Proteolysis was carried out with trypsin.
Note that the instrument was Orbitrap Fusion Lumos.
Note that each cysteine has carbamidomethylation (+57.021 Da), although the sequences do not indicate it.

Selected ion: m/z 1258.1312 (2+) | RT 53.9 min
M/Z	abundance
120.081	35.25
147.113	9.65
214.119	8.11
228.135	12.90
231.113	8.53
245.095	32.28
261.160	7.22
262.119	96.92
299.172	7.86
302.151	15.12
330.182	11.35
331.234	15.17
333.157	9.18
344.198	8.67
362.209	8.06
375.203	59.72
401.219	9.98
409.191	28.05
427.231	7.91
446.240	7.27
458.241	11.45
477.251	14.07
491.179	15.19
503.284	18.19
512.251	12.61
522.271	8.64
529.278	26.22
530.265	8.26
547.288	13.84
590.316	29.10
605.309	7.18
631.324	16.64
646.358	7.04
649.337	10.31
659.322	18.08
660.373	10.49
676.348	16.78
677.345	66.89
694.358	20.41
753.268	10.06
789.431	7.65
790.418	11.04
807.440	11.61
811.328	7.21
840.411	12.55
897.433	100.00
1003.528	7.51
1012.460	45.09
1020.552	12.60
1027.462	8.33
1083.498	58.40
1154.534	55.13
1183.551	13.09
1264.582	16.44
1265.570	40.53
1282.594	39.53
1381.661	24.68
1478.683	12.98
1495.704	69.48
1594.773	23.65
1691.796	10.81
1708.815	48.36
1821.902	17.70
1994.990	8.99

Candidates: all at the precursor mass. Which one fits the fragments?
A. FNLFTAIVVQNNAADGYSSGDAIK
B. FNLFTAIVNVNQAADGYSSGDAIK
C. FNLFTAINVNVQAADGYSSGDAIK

C
Per candidate, the matched b and y ions number 17 for A, 20 for B and 22 for C.

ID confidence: near certain
Peaks accounted for: y9+ = 897.433; b2+ = 262.119; y15+ = 1495.704; y7+ = 677.345; b3+ = 375.203; y11+ = 1083.498; y12+ = 1154.534; y17+ = 1708.815; y10+ = 1012.460; y13-NH3+ = 1265.570; y13+ = 1282.594; immonium F = 120.081; b2-NH3+ = 245.095; y6+ = 590.316; y14+ = 1381.661; y16+ = 1594.773; b6+ = 694.358; y5+ = 503.284; y18+ = 1821.902; b6-H2O+ = 676.348; y13-H2O+ = 1264.582; y3+ = 331.234; y15-NH3+ = 1478.683; internal-NL = 228.135; b9+ = 1020.552; y8+ = 840.411; b7+ = 807.440; b7-NH3+ = 790.418; y17-NH3+ = 1691.796; y1+ = 147.113; internal-LFT-H2O = 344.198; b4+ = 522.271; internal-NV = 214.119; internal-LFT = 362.209; internal-NVNV = 427.231; internal-AIN = 299.172; b7-H2O+ = 789.431; b9-NH3+ = 1003.528; internal-LF = 261.160; b5-H2O+ = 605.309